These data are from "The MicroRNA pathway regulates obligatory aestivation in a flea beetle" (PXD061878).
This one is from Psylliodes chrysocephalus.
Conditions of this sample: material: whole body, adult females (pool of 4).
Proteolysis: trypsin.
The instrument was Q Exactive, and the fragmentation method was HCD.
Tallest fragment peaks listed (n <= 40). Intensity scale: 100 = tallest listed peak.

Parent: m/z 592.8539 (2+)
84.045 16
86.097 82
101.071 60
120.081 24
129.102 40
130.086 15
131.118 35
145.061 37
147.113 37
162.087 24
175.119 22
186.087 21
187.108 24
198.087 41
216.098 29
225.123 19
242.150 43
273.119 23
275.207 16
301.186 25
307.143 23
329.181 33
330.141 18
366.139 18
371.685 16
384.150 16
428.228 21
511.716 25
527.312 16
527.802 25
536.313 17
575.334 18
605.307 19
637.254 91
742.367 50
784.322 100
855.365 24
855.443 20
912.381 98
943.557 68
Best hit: LQDQLQALKK (fairly confident, 90%)
PTMs: none
Formula: C52H93N15O16
Explained intensity: 35%
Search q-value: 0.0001
From protein: Moesin/ezrin/radixin homolog 1 (PSYICH_LOCUS7310, A0A9P0GAJ8)
Residues: 510-519
Species: Psylliodes chrysocephalus
Order not fixed by the main ion series: D3-L8
Marked peaks: 147.113 y1, 275.207 y2, 943.557 y8, 536.313 y9++, 242.150 b2, 129.102 y1-H2O, 130.086 y1-NH3, 527.802 y9-NH3++, 225.123 b2-NH3, 329.181 a3, 84.045 Q-NH3 immonium, 86.097 L/I immonium, 101.071 Q immonium